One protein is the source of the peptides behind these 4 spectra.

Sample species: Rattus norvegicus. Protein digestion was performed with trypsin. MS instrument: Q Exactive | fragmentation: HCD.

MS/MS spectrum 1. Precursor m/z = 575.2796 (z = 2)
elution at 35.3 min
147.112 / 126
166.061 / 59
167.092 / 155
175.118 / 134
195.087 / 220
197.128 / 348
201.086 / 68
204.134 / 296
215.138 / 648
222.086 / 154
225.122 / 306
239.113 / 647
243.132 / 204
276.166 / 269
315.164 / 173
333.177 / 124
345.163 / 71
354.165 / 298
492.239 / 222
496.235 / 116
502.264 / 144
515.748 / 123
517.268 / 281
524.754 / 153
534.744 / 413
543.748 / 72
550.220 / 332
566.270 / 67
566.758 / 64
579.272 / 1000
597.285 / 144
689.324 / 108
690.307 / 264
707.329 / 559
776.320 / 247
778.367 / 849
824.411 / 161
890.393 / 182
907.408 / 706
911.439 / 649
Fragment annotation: {"147.112": "y1", "204.134": "y2", "239.113": "b2", "315.164": "y3-H2O", "333.177": "y3", "496.235": "y4", "515.748": "y10-H2O++", "524.754": "y10++", "566.270": "prec-H2O++", "579.272": "y5-H2O", "597.285": "y5", "824.411": "y8", "911.439": "y9"}
Leading candidate: THSGGITYEGK
How sure: high

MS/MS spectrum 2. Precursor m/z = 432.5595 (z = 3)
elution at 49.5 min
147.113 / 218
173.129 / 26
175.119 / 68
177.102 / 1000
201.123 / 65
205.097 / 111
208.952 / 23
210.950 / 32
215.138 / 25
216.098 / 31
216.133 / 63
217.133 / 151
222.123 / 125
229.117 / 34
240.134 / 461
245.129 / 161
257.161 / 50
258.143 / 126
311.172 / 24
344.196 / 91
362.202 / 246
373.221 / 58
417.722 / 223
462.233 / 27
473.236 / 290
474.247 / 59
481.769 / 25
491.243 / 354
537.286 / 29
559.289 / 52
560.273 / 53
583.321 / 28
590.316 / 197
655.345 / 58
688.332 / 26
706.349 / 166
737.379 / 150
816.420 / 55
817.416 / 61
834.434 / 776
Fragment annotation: {"147.113": "y1", "177.102": "a2", "201.123": "internal VE-CO", "205.097": "b2", "216.098": "internal SQ", "217.133": "internal PF-CO", "229.117": "internal VE", "245.129": "internal PF", "257.161": "y2-H2O", "258.143": "y2-NH3", "344.196": "y3-H2O", "362.202": "y3", "373.221": "internal KPF", "417.722": "y7++", "462.233": "b4", "473.236": "y4-H2O", "481.769": "y8++", "491.243": "y4", "537.286": "y9-H2O++", "559.289": "b5", "560.273": "internal PFVES", "590.316": "y5", "688.332": "internal PFVESQ", "706.349": "b6", "737.379": "y6", "816.420": "y7-H2O", "817.416": "y7-NH3", "834.434": "y7"}
Leading candidate: GFEKPFVESQK
How sure: high

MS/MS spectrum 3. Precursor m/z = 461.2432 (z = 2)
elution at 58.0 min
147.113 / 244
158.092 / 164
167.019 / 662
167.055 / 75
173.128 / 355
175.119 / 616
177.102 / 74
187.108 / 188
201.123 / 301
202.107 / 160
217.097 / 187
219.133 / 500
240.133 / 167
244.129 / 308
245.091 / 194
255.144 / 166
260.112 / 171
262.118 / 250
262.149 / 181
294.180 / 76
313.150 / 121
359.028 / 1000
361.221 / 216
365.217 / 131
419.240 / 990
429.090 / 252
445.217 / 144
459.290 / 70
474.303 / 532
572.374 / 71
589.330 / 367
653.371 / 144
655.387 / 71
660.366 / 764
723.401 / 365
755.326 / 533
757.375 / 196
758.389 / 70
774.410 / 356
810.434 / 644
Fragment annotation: {"158.092": "y1-NH3", "175.119": "y1", "245.091": "b2-NH3", "262.118": "b2", "262.149": "y2", "361.221": "y3", "474.303": "y4", "589.330": "y5", "660.366": "y6", "774.410": "y7"}
Leading candidate: FNADLVSR
How sure: high

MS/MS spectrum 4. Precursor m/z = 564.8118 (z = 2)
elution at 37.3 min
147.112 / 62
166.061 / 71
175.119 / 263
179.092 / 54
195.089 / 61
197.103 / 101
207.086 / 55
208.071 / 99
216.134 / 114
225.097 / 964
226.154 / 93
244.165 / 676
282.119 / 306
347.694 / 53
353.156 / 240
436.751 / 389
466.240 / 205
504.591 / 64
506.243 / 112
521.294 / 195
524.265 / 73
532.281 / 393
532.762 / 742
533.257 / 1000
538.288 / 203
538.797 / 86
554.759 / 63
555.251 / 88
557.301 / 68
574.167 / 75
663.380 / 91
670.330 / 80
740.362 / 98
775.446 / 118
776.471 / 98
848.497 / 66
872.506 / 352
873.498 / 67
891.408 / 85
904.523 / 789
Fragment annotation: {"147.112": "y1", "195.089": "internal HG", "197.103": "a2", "207.086": "b2-H2O", "216.134": "internal SK", "225.097": "b2", "226.154": "y2-H2O", "244.165": "y2", "282.119": "b3", "353.156": "b4", "466.240": "b5", "521.294": "y10++", "663.380": "y6", "670.330": "b7", "776.471": "y7", "904.523": "y9"}
Leading candidate: SHGALGFSKPK
How sure: high

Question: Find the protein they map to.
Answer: Paternally-expressed gene 3 protein (Peg3, A0A8I5Y6D0).